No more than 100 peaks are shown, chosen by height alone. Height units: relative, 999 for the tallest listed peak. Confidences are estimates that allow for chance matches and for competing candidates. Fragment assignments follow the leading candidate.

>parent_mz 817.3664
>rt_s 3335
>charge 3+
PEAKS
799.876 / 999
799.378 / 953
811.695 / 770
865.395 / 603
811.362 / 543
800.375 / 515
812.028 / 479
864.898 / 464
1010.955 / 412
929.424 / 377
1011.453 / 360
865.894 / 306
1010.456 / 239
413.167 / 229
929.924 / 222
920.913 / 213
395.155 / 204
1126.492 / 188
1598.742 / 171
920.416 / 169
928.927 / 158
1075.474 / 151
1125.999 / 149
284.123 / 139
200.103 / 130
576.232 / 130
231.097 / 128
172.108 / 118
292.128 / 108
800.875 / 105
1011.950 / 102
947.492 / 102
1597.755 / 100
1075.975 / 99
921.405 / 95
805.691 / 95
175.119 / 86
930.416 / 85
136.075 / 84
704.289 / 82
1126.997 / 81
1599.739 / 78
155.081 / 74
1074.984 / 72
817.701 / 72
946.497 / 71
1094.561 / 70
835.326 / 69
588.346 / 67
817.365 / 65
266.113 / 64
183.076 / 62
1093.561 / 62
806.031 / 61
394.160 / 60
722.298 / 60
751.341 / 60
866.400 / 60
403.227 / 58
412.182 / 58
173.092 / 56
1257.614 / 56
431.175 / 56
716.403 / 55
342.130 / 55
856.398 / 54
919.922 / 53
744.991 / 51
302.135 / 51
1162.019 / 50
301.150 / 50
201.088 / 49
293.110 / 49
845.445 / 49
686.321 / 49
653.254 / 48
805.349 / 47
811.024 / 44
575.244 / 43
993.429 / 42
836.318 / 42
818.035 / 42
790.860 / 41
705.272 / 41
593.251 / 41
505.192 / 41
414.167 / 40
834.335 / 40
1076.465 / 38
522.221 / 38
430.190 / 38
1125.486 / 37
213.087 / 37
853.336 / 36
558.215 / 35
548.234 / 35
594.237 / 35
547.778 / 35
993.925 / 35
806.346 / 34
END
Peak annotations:
y13(2+) iso1 799.876
y13(2+) 799.378
precursor-H2O(3+) iso1 811.695
y14(2+) iso1 865.395
precursor-H2O(3+) 811.362
y13(2+) iso2 800.375
precursor-H2O(3+) iso2 812.028
y14(2+) 864.898
y16(2+) 1010.955
y15(2+) 929.424
y16(2+) iso1 1011.453
y14(2+) iso2 865.894
b4-NH3 413.167
y15(2+) iso1 929.924
y15-NH3(2+) 920.913
y18(2+) iso1 1126.492
y15-H2O(2+) 920.416
y17(2+) 1075.474
y18(2+) 1125.999
b3-NH3 284.123
b2 200.103
b5-NH3 576.232
internal-TE 231.097
a2 172.108
y13(2+) iso3 800.875
y16(2+) iso2 1011.950
y13 1597.755
y17(2+) iso1 1075.975
y1 175.119
immonium Y 136.075
b6-H2O 704.289
y18(2+) iso2 1126.997
internal-AT-H2O 155.081
precursor(3+) iso1 817.701
y8 946.497
y9 iso1 1094.561
b7-H2O 835.326
y5 588.346
precursor(3+) 817.365
b2-NH3 183.076
y9 1093.561
internal-TEY 394.160
b6 722.298
y14(2+) iso3 866.400
y3 403.227
b4-H2O 412.182
internal-AT 173.092
y6 716.403
internal-PED 342.130
y14-NH3(2+) 856.398
internal-ATE 302.135
b3 301.150
internal-EY 293.110
y7 845.445
y11(2+) 686.321
b5-H2O 575.244
b7-NH3 836.318
precursor(3+) iso2 818.035
y13-NH3(2+) 790.860
b6-NH3 705.272
b5 593.251
internal-PEDY 505.192
b4-NH3 iso1 414.167
b4 430.190
internal-TE-H2O 213.087
b7 853.336
Sequence: QATEYQ[+0.9840]MPEDYFTEQGKLDR - 0.98
Mods: deamidation on Q6; Formula: C106H156N26O39S; Mass error: +1.2 ppm; Matched intensity: 82%; Bond coverage: 14 of 19; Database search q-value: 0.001; Protein: Pre-mRNA-splicing factor ATP-dependent RNA helicase-like protein cdc28 (cdc28, Q10752); Organism: Schizosaccharomyces pombe; Stretches of unproven order: Q1-A2, P8-E9, D10-Y11, G16-K17, L18-D19

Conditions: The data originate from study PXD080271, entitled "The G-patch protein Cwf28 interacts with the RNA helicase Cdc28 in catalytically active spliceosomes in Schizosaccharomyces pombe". The sample was prepared from Schizosaccharomyces pombe. Conditions of this sample: strain: h- cwf28-TAP::KanMX4; genotype: Cwf28 C-terminally TAP-tagged; material: tandem affinity purification eluate from cells; treatment: bait: Cwf28-TAP; medium: YE + 5S, 32 °C; extract: tandem affinity purification, tryptic digest. The proteins had been digested by trypsin. Spectra were acquired by HCD fragmentation; the instrument was LTQ Orbitrap Elite.